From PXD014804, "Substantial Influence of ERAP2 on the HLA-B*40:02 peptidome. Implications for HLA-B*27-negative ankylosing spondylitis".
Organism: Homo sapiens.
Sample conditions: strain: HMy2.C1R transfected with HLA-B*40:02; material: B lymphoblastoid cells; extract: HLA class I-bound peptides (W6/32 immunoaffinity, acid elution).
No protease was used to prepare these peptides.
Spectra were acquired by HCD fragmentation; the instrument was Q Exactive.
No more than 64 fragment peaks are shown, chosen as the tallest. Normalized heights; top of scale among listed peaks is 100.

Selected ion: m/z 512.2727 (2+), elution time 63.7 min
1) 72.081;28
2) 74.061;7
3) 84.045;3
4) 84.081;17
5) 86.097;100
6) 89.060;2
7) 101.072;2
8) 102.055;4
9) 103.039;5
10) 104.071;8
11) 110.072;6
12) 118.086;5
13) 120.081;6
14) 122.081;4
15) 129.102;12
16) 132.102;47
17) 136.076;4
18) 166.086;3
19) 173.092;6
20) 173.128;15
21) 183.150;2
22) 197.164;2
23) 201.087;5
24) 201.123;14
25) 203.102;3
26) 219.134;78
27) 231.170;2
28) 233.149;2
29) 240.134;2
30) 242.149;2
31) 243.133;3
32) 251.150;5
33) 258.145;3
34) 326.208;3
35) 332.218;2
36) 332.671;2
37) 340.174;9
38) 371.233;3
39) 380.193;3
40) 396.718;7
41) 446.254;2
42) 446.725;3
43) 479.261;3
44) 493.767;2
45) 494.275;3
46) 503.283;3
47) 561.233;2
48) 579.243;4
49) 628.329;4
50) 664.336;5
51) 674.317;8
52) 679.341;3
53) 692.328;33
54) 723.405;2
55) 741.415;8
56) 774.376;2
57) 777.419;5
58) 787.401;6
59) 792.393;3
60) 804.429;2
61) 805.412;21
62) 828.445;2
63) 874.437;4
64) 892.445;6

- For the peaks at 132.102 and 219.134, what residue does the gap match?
  The spacing of 87.032 matches serine (S), whose residue mass is 87.032.

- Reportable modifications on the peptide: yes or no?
  Yes, list oxidation on M3.

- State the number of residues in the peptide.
  9 residues.

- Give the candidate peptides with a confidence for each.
  KEM[+15.9949]SSIISL
Estimated confidence: 99%

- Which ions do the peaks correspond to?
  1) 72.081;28 ?
2) 74.061;7 ?
3) 84.045;3 imm E-H2O
4) 84.081;17 imm K-NH3
5) 86.097;100 imm L/I
6) 89.060;2 ?
7) 101.072;2 ?
8) 102.055;4 imm E
9) 103.039;5 ?
10) 104.071;8 ?
11) 110.072;6 ?
12) 118.086;5 ?
13) 120.081;6 ?
14) 122.081;4 ?
15) 129.102;12 ?
16) 132.102;47 y1
17) 136.076;4 ?
18) 166.086;3 ?
19) 173.092;6 ?
20) 173.128;15 ?
21) 183.150;2 ?
22) 197.164;2 ?
23) 201.087;5 ?
24) 201.123;14 y2-H2O
25) 203.102;3 ?
26) 219.134;78 y2
27) 231.170;2 ?
28) 233.149;2 ?
29) 240.134;2 b2-H2O
30) 242.149;2 ?
31) 243.133;3 ?
32) 251.150;5 ?
33) 258.145;3 b2
34) 326.208;3 ?
35) 332.218;2 y3
36) 332.671;2 ?
37) 340.174;9 ?
38) 371.233;3 ?
39) 380.193;3 ?
40) 396.718;7 ?
41) 446.254;2 ?
42) 446.725;3 b8++
43) 479.261;3 ?
44) 493.767;2 ?
45) 494.275;3 ?
46) 503.283;3 ?
47) 561.233;2 b5-H2O
48) 579.243;4 b5
49) 628.329;4 b6-CH4SO
50) 664.336;5 a6
51) 674.317;8 b6-H2O
52) 679.341;3 ?
53) 692.328;33 b6
54) 723.405;2 ?
55) 741.415;8 b7-CH4SO
56) 774.376;2 ?
57) 777.419;5 a7
58) 787.401;6 b7-H2O
59) 792.393;3 ?
60) 804.429;2 ?
61) 805.412;21 b7
62) 828.445;2 b8-CH4SO
63) 874.437;4 b8-H2O
64) 892.445;6 b8

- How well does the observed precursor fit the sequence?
  Calc. m/z 512.2732, error -0.9 ppm.

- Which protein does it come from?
  Centromere protein F (CENPF, P49454), residues 956 to 964.